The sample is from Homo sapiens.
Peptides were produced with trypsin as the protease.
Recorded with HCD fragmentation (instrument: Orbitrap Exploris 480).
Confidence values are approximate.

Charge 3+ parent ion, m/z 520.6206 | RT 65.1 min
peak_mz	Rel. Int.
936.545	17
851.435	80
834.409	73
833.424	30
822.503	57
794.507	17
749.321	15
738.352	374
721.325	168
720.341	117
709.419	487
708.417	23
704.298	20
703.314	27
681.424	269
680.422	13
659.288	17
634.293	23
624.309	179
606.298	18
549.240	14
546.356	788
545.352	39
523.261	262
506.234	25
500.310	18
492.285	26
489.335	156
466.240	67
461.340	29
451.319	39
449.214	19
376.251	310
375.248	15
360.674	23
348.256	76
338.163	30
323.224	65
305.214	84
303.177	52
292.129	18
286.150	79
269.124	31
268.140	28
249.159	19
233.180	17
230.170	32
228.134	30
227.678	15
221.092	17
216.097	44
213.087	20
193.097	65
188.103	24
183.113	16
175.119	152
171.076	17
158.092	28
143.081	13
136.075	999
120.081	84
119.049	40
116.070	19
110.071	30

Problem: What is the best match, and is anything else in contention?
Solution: (tmtpro)-AIGYLNTGYQR
Assignment confidence: 99%

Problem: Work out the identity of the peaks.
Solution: 136.08: Y immonium; 546.36: b3; 709.42: b4; 738.35: y6; 376.25: b1; 681.42: a4; 523.26: y4; 624.31: y5; 721.33: y6-NH3; 489.34: b2; 175.12: y1; 720.34: y6-H2O; 305.21: cleaved tag; 851.44: y7; 286.15: y2-NH3; 348.26: a1; 834.41: y7-NH3; 466.24: y3; 193.10: internal GY-CO; 822.50: b5; 303.18: y2; 216.10: internal NT; 833.42: y7-H2O; 228.13: internal LN; 461.34: a2; 158.09: y1-NH3; 506.23: y4-NH3; 188.10: internal NT-CO; 360.67: y6-H2O^2; 449.21: y3-NH3; 292.13: internal YQ; 606.30: y5-H2O; 221.09: internal GY; 794.51: a5; 936.55: b6

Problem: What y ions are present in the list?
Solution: y1, y2, y3, y4, y5, y6 and y7.